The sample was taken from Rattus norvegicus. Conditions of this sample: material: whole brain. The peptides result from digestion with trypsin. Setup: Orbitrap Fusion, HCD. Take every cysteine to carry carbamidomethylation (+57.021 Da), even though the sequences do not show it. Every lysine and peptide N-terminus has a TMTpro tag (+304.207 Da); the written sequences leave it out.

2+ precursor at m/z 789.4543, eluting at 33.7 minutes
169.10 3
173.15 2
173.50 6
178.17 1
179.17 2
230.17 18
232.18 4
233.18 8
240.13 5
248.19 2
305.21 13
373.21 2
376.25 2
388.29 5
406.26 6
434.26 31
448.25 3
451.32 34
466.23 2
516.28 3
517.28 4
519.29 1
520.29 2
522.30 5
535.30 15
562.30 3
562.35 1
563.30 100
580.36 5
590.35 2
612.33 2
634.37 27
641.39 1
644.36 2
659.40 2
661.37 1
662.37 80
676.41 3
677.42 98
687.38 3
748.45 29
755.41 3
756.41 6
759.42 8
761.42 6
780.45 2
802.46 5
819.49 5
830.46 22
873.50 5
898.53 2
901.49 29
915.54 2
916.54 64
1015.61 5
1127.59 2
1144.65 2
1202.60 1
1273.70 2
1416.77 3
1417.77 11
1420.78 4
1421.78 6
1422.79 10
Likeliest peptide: EEVPAAPEK - 99%
Modifications: only the fixed ones | Chemical formula: C58[13C]14H118N12[15N]4O22 | Theoretical neutral mass: 1576.8958 Da | Error: -1.1 ppm | Bond coverage: 8 of 8 | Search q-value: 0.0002 | Source protein: Neurofilament heavy polypeptide (Nefh, P16884) | Protein positions: 994-1002 | Species: Rattus norvegicus | Neutral mass: 1576.894 Da | Order not shown by the fragments: none
Fragment matches: int PA = 169.10, int PAA = 240.13, cleaved tag = 305.21, a(1) = 406.26, b(1) = 434.26, y(1) = 451.32, int PAAPE = 466.23, a(2) = 535.30, y(2)-H2O = 562.35, b(2) = 563.30, y(2) = 580.36, a(3) = 634.37, b(3)-H2O = 644.36, y(3)-H2O = 659.40, b(3) = 662.37, y(3) = 677.42, y(4) = 748.45, b(4) = 759.42, p-H2O²⁺ = 780.45, y(5)-NH3 = 802.46, y(5) = 819.49, b(5) = 830.46, a(6) = 873.50, y(6)-H2O = 898.53, b(6) = 901.49, y(6) = 916.54, y(7) = 1015.61, b(8) = 1127.59, y(8) = 1144.65